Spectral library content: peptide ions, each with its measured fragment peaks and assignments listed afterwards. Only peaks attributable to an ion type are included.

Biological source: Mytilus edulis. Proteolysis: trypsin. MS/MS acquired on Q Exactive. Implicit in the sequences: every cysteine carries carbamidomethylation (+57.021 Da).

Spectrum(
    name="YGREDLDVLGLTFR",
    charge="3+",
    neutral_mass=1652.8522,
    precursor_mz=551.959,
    peaks=[(120.081, 11, "immonium F"), (136.075, 12, "immonium Y"), (143.118, 4, "internal LG-CO"), (158.091, 2, "y1-NH3+"), (171.112, 2, "internal LG"), (175.119, 10, "y1+"), (201.123, 7, "internal DL-CO"), (221.128, 4, "internal TF-CO"), (229.117, 2, "internal DL"), (249.123, 3, "internal TF"), (254.149, 2, "internal GLT-H2O"), (272.160, 2, "internal GLT"), (305.158, 6, "y2-NH3+"), (322.186, 2, "y2+"), (406.208, 4, "y3-NH3+"), (423.234, 12, "y3+"), (425.189, 4, "b7++"), (458.202, 1, "internal GRED"), (536.320, 11, "y4+"), (576.315, 2, "y5-NH3+"), (593.339, 82, "y5+"), (621.263, 15, "b5+"), (706.423, 31, "y6+"), (731.366, 3, "b13-H2O++"), (734.350, 5, "b6+"), (805.488, 2, "y7+"), (831.363, 2, "b7-H2O+"), (849.372, 100, "b7+"), (920.448, 2, "a8+"), (948.442, 24, "b8+"), (1118.546, 4, "b10+")]
)
Confidence: 99%

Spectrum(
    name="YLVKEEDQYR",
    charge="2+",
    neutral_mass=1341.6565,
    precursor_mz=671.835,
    peaks=[(101.071, 6, "immonium Q"), (102.055, 7, "immonium E"), (136.075, 99, "immonium Y"), (175.119, 30, "y1+"), (228.169, 7, "internal VK"), (249.159, 84, "a2+"), (277.154, 63, "b2+"), (338.180, 7, "y2+"), (466.238, 36, "y3+"), (475.713, 7, "y7-NH3++"), (484.225, 22, "y7++"), (533.759, 15, "y8++"), (581.266, 7, "y4+"), (590.303, 5, "y9++"), (710.312, 32, "y5+"), (821.347, 6, "y6-H2O+"), (839.352, 100, "y6+"), (967.441, 88, "y7+"), (1066.506, 49, "y8+")]
)
Confidence: 99%

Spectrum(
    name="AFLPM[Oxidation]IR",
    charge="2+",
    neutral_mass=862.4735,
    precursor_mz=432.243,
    peaks=[(70.065, 12, "immonium P"), (86.097, 87, "immonium L/I"), (120.080, 93, "immonium F"), (158.092, 1, "y1-NH3+"), (175.118, 12, "y1+"), (191.117, 100, "a2+"), (219.112, 56, "b2+"), (234.649, 13, "y4-CH4SO++"), (245.096, 4, "internal PM[Oxidation]"), (266.648, 27, "y4++"), (271.177, 2, "y2-NH3+"), (288.203, 6, "y2+"), (323.191, 1, "y5++"), (371.240, 5, "y3-CH4SO+"), (435.236, 5, "y3+"), (468.292, 90, "y4-CH4SO+"), (515.264, 3, "y4-NH3+"), (532.289, 68, "y4+"), (581.375, 29, "y5-CH4SO+"), (645.372, 14, "y5+"), (728.442, 1, "y6-CH4SO+")]
)
Confidence: 98%

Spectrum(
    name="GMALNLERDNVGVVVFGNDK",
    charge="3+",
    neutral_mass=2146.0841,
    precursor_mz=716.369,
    peaks=[(157.133, 11, "internal AL-CO"), (161.074, 29, "a2+"), (185.128, 10, "internal AL"), (189.069, 45, "b2+"), (228.133, 9, "internal LN"), (256.164, 13, "internal VGV"), (260.106, 35, "b3+"), (262.138, 20, "y2+"), (319.139, 10, "internal FGN"), (359.155, 5, "y3-NH3+"), (376.181, 17, "y3+"), (416.176, 11, "y4-NH3+"), (433.203, 49, "y4+"), (434.164, 10, "internal FGND"), (470.203, 7, "b5-NH3+"), (563.245, 10, "y5-NH3+"), (580.270, 100, "y5+"), (679.338, 70, "y6+"), (778.407, 61, "y7+"), (830.935, 11, "y15++"), (877.467, 12, "y8+"), (879.447, 8, "y16-NH3++"), (887.947, 30, "y16++"), (934.496, 58, "y9+"), (944.491, 16, "y17++"), (972.483, 14, "a9+"), (980.018, 14, "y18++"), (1000.479, 14, "b9+"), (1086.537, 10, "a10+"), (1114.527, 39, "b10+"), (1185.602, 11, "a11+"), (1213.580, 7, "b11+"), (1270.614, 30, "b12+"), (1369.673, 13, "b13+")]
)
Confidence: 99%

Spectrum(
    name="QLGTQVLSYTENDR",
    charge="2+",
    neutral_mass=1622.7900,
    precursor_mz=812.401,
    peaks=[(131.081, 6, "internal GT-CO"), (141.065, 9, "internal GT-H2O"), (158.092, 1, "y1-NH3+"), (159.076, 5, "internal GT"), (175.118, 21, "y1+"), (200.138, 3, "internal QV-CO"), (212.102, 4, "internal TQ-H2O"), (214.154, 26, "a2+"), (224.138, 9, "b2-H2O+"), (225.122, 9, "b2-NH3+"), (228.133, 2, "internal QV"), (230.112, 5, "internal TQ"), (242.149, 9, "b2+"), (269.123, 7, "internal GTQ-H2O"), (281.159, 3, "b3-H2O+"), (282.143, 4, "b3-NH3+"), (287.134, 8, "internal GTQ"), (290.144, 2, "y2+"), (299.169, 5, "b3+"), (329.180, 1, "internal TQV"), (382.206, 11, "b4-H2O+"), (383.190, 16, "b4-NH3+"), (386.201, 5, "internal GTQV"), (387.159, 4, "y3-NH3+"), (400.218, 6, "b4+"), (404.188, 12, "y3+"), (510.265, 9, "b5-H2O+"), (511.250, 14, "b5-NH3+"), (528.276, 1, "b5+"), (533.230, 6, "y4+"), (609.333, 6, "b6-H2O+"), (610.319, 14, "b6-NH3+"), (617.250, 3, "y5-NH3+"), (627.341, 1, "b6+"), (634.275, 19, "y5+"), (722.417, 4, "b7-H2O+"), (797.338, 25, "y6+"), (803.394, 29, "precursor-H2O++"), (866.363, 4, "y7-H2O+"), (884.370, 85, "y7+"), (997.453, 100, "y8+"), (1078.503, 1, "y9-H2O+"), (1096.521, 53, "y9+"), (1206.567, 4, "y10-H2O+"), (1207.544, 10, "y10-NH3+"), (1224.579, 25, "y10+"), (1325.626, 12, "y11+"), (1364.646, 7, "y12-H2O+"), (1365.632, 6, "y12-NH3+"), (1382.649, 59, "y12+"), (1431.661, 3, "b13-H2O+"), (1432.660, 3, "b13-NH3+")]
)
Confidence: 99%

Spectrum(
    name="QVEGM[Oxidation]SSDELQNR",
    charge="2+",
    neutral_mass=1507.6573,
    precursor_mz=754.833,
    peaks=[(175.117, 38, "y1+"), (200.138, 81, "a2+"), (210.123, 22, "b2-H2O+"), (211.107, 19, "b2-NH3+"), (228.135, 21, "b2+"), (272.134, 13, "y2-NH3+"), (289.161, 75, "y2+"), (397.171, 50, "b4-NH3+"), (417.217, 41, "y3+"), (530.302, 44, "y4+"), (659.343, 50, "y5+"), (745.828, 60, "precursor-H2O++"), (774.368, 27, "y6+"), (861.398, 57, "y7+"), (948.428, 100, "y8+"), (1088.493, 56, "y10-CH4SO+"), (1152.477, 20, "y10+"), (1281.542, 25, "y11+")]
)
Confidence: 99%